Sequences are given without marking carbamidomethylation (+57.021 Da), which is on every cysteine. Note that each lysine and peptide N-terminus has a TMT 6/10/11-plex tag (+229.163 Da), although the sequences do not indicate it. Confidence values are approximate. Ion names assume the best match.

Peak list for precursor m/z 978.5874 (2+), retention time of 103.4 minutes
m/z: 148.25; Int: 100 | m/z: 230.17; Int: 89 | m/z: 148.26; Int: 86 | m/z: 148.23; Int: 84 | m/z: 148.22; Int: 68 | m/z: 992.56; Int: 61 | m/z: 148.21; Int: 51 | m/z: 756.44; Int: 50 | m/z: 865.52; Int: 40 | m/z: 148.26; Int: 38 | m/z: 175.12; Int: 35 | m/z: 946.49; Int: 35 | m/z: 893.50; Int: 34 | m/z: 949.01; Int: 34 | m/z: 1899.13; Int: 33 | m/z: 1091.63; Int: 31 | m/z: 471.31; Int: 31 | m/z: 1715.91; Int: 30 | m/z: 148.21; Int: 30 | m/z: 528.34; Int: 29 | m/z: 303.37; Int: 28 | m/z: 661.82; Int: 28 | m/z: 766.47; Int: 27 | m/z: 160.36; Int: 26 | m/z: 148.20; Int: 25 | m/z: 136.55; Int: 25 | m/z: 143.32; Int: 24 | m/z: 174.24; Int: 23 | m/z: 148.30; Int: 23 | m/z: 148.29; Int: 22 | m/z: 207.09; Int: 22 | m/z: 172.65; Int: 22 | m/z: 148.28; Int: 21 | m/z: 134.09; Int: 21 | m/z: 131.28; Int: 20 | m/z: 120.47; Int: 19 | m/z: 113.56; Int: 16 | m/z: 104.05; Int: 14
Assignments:
  766.47 y4
  865.52 y5 +V
  471.31 b2 +QI
  528.34 b3 +G
  756.44 b5 +VE
  893.50 b6 +H
  992.56 b7 +V
  1091.63 b8 +V
  230.17 intact tag
Peptide matches:
#1 QIGVEHVVVYINK, probability 99%
Mods: only the fixed ones | Calculated monoisotopic mass: 1955.1610 Da | Precursor mass error: -0.4 ppm | Bonds covered: 7 of 12 | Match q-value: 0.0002 | From protein: Elongation factor Tu (TUFM, A0ABI7Z494) | Location: 441-453 | Neutral mass: 1955.160 Da

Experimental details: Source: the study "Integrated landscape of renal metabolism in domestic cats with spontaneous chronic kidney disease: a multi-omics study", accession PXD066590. organism=Felis catus. The proteins had been digested by trypsin. Analysis was carried out on Orbitrap Fusion Lumos.